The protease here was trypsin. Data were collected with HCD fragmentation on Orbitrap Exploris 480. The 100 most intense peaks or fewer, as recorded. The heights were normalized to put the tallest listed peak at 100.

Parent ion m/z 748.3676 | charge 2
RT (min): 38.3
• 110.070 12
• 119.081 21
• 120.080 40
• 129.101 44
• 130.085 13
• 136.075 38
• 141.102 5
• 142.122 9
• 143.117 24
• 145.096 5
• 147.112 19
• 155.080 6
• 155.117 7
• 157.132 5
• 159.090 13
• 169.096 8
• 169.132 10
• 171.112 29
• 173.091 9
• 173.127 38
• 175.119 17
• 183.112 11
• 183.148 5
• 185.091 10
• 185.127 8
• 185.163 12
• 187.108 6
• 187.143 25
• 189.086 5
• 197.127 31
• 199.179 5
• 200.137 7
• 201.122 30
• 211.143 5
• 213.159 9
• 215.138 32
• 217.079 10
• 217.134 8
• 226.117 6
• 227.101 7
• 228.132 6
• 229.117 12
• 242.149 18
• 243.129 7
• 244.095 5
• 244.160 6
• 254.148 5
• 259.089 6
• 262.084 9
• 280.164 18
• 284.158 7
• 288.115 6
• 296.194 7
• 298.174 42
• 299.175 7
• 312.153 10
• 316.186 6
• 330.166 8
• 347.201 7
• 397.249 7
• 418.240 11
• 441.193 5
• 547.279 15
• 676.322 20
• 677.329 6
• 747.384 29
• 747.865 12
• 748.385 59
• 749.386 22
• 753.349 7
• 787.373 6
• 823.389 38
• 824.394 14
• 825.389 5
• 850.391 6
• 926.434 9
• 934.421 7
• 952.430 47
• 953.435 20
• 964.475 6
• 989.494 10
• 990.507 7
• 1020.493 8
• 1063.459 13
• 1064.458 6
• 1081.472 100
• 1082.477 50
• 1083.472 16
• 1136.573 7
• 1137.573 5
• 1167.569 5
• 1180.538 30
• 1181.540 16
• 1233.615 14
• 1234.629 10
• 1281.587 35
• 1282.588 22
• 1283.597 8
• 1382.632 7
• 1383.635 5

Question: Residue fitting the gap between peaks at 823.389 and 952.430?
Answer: That is a gap of 129.041, so it matches glutamate (E) (residue mass 129.043).

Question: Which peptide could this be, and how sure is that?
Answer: {"LTTVEEFEEATAR": "99%"}

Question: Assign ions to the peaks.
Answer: immonium F at 120.08, int(AT-CO) at 145.10, int(AT-H2O) at 155.08, int(AT) at 173.09, int(TV-CO) at 173.13, y1+ at 175.12, int(TV-H2O) at 183.11, a2+ at 187.14, b2-H2O+ at 197.13, int(TV) at 201.12, b2+ at 215.14, int(VE) at 229.12, int(EE) at 259.09, b3-H2O+ at 298.17, b3-H2O+ isotope at 299.18, int(TVE-H2O) at 312.15, b3+ at 316.19, int(TVE) at 330.17, y3+ at 347.20, y4+ at 418.24, y5+ at 547.28, y6+ at 676.32, y6+ isotope at 677.33, y7+ at 823.39, y7+ isotope at 824.39, y8-H2O+ at 934.42, y8+ at 952.43, y8+ isotope at 953.44, y9-H2O+ at 1063.46, y9-H2O+ isotope at 1064.46, y9+ at 1081.47, y9+ isotope at 1082.48, y9+ 2nd isotope at 1083.47, y10+ at 1180.54, y10+ isotope at 1181.54, y11+ at 1281.59, y11+ isotope at 1282.59, y11+ 2nd isotope at 1283.60, y12+ at 1382.63, y12+ isotope at 1383.64

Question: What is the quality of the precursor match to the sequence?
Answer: The calculated value is m/z 748.3674, and the resulting error is +0.3 ppm.

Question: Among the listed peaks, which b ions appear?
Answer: b2 and b3.

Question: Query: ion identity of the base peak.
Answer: It is y9+ at m/z 1081.472: the last 9 residues (EEFEEATAR), charge 1+.